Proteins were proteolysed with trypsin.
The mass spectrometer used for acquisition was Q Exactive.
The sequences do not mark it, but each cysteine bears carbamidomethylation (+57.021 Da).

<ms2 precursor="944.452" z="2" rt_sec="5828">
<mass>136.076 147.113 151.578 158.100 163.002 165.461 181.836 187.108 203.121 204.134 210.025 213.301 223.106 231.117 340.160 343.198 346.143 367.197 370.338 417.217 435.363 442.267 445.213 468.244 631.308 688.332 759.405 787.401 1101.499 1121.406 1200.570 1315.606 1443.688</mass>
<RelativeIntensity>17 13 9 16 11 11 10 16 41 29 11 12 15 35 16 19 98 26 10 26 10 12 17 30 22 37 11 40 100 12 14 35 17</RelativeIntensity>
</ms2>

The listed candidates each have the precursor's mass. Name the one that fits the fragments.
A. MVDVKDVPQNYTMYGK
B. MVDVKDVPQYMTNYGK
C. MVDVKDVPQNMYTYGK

Best fit: C
In terms of matched b and y ions, the counts are 12 for A, 12 for B and 14 for C.

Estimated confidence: 0.99
Assigned peaks: {"y9": 1101.50, "b3": 346.14, "a2": 203.12, "b7": 787.40, "b6": 688.33, "y11": 1315.61, "b2": 231.12, "y4": 468.24, "y2": 204.13, "a4": 417.22, "y3": 367.20, "y5": 631.31, "int(DVK)": 343.20, "b4": 445.21, "y12": 1443.69, "imm(Y)": 136.08, "y2-17": 187.11, "int(PQN)": 340.16, "y10": 1200.57, "y1": 147.11, "int(VDVK)": 442.27, "a7": 759.41}